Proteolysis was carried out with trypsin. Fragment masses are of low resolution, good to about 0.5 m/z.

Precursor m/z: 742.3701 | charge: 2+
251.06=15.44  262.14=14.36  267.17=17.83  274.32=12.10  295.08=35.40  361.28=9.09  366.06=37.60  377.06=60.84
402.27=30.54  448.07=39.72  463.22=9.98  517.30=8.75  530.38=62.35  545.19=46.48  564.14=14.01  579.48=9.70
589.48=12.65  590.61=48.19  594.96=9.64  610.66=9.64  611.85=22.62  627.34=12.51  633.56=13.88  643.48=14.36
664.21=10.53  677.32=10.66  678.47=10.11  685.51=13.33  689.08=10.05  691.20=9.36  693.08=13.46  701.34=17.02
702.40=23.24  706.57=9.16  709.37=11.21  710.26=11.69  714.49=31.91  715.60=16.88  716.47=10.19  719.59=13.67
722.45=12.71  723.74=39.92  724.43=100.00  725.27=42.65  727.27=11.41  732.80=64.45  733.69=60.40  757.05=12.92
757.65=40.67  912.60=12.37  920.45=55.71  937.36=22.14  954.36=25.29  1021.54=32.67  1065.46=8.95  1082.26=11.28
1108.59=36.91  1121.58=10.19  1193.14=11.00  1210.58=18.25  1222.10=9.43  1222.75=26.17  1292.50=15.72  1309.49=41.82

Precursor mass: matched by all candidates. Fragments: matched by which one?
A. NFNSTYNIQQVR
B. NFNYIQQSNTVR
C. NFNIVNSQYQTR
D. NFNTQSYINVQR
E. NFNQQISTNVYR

Answer: A, NFNSTYNIQQVR. Match counts for b and y ions: 19 for A, 8 for B, 7 for C, 8 for D and 6 for E.

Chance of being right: 99%
Identified fragments: y2 274.32; y3 402.27; y4 530.38; y5 643.48; y6 757.65; y7 920.45; y8 1021.54; y9 1108.59; y10 1222.75; y10²⁺ 611.85; y11²⁺ 685.51; b2 262.14; b4 463.22; b5 564.14; b6 727.27; b8 954.36; b10 1210.58; b11 1309.49; b6-H2O 709.37; b6-NH3 710.26; b8-NH3 937.36; b9-NH3 1065.46